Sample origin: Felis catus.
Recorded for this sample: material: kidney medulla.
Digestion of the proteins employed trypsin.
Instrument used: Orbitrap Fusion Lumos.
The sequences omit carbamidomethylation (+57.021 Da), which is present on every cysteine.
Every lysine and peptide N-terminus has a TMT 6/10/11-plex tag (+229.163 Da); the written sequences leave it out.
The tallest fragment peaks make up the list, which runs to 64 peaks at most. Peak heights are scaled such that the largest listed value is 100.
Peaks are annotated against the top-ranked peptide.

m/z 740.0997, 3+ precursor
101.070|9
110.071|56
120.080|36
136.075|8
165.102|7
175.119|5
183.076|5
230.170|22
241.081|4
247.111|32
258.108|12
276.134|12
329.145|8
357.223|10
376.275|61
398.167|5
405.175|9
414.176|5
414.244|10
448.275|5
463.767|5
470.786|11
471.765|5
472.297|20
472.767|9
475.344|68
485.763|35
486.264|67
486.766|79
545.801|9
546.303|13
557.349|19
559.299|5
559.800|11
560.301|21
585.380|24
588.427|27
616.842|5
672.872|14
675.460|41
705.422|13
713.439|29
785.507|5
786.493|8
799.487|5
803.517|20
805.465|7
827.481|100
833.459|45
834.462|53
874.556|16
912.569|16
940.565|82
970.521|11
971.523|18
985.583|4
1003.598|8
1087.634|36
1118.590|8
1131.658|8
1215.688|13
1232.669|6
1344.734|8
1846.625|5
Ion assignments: imm(Q) (101.070), imm(F) (120.080), whole tag (230.170), QE internal (258.108), FQ internal (276.134), QEA internal (329.145), y1 (376.275), FQE internal (405.175), b2 (472.297), y2 (475.344), b3 (585.380), y3 (588.427), y4 (675.460), b4 (713.439), y5-H2O (785.507), y5-NH3 (786.493), a5 (799.487), y5 (803.517), b5 (827.481), y6 (874.556), a6 (912.569), b6 (940.565), y7-H2O (985.583), y7 (1003.598), b7 (1087.634), y8 (1131.658), b8 (1215.688), b9 (1344.734)
Matches:
1. IEIQNIFQEAQSLVK, 99%
Modifications: only the fixed ones | Calculated monoisotopic mass: 2217.2775 Da | Mass error: -0.1 ppm | Cleavages seen: 13 of 14 | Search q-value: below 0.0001 | Order not shown by the fragments: I1-E2